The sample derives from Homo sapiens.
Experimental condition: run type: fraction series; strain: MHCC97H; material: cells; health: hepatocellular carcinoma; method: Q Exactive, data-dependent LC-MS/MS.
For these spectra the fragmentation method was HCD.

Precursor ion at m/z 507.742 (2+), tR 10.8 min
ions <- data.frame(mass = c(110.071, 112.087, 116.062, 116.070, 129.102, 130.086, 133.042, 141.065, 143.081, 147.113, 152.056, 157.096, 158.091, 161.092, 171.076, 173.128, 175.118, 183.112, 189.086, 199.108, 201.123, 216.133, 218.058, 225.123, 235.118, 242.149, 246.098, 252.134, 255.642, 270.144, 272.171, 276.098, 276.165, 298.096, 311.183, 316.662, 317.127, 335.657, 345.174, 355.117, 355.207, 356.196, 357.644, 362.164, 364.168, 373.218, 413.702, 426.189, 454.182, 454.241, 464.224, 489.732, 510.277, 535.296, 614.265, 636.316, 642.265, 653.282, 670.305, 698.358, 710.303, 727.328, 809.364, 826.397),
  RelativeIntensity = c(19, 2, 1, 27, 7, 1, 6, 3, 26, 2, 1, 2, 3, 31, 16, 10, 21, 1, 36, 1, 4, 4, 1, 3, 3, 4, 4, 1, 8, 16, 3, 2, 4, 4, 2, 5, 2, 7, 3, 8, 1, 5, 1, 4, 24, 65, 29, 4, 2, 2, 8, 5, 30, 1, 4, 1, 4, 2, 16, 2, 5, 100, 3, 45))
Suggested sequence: STVGC(+57.02)HPTR
Posterior probability: 99%
Modified residues: carbamidomethylation on C5
Elemental formula: C40H67N15O14S
Cleavages seen: 8 of 8
Protein match: Deoxyribonuclease TATDN1 (TATDN1, Q6P1N9)
Residues: 72-80
Observed mass: 1013.469 Da
Ions assigned: immonium H (110.071), immonium R-17 (112.087), internal VG-28 (129.102), immonium C(cam) (133.042), internal VG (157.096), y1-17 (158.091), a2 (161.092), b2-18 (171.076), internal TV-28 (173.128), y1 (175.118), internal TV-18 (183.112), b2 (189.086), internal PT (199.108), internal TV (201.123), internal GC(+57.02) (218.058), internal HP (235.118), y4^2 (255.642), b3-18 (270.144), y2 (276.165), internal C(+57.02)H (298.096), internal VGC(+57.02) (317.127), y5^2 (335.657), b4 (345.174), internal GC(+57.02)H (355.117), y3-18 (355.207), y3-17 (356.196), y6^2 (364.168), y3 (373.218), y7^2 (413.702), internal VGC(+57.02)H (454.182), y8^2 (464.224), y4 (510.277), a6 (614.265), b6 (642.265), y5-17 (653.282), y5 (670.305), y6-17 (710.303), y6 (727.328), y7-17 (809.364), y7 (826.397)